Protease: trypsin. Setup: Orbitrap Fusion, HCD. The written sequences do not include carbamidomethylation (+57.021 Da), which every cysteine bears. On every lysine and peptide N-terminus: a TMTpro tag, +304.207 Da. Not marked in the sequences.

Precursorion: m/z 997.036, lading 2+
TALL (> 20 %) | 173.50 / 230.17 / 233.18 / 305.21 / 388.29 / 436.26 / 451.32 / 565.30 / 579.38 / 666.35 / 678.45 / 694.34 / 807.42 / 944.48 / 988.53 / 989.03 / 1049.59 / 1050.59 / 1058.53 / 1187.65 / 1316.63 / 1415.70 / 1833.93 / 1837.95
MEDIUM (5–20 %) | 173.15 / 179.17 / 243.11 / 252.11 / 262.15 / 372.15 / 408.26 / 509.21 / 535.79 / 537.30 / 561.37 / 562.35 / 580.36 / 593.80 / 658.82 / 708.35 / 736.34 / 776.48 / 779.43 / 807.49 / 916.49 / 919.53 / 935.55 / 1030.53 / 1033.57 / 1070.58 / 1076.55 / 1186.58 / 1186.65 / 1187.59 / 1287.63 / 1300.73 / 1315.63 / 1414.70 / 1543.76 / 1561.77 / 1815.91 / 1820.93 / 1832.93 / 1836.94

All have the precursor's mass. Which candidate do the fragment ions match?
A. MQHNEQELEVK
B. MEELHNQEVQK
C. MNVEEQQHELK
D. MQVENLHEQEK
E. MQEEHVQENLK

Candidate B, MEELHNQEVQK. In terms of matched b and y ions, the counts are 2 for A, 17 for B, 2 for C, 3 for D and 10 for E.

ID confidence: 0.99
Annotation: 694.34 (b3); 451.32 (y1); 807.42 (b4); 579.38 (y2); 305.21 (intact tag); 436.26 (b1); 944.48 (b5); 565.30 (b2); 678.45 (y3); 1316.63 (b8 13C); 1050.59 (y6 13C); 1058.53 (b6); 989.03 (precursor-17^2+ 13C); 666.35 (a3); 1049.59 (y6); 988.53 (precursor-17^2+); 1187.65 (y7 13C); 1315.63 (b8); 779.43 (a4); 1186.65 (y7); 916.49 (a5); 807.49 (y4); 408.26 (a1); 935.55 (y5); 562.35 (y2-17); 509.21 (internal HNQE); 561.37 (y2-18); 1030.53 (a6); 1287.63 (a8); 243.11 (internal NQ); 1186.58 (b7); 1414.70 (b9); 537.30 (a2); 372.15 (internal NQE); 593.80 (b7^2+); 252.11 (internal HN)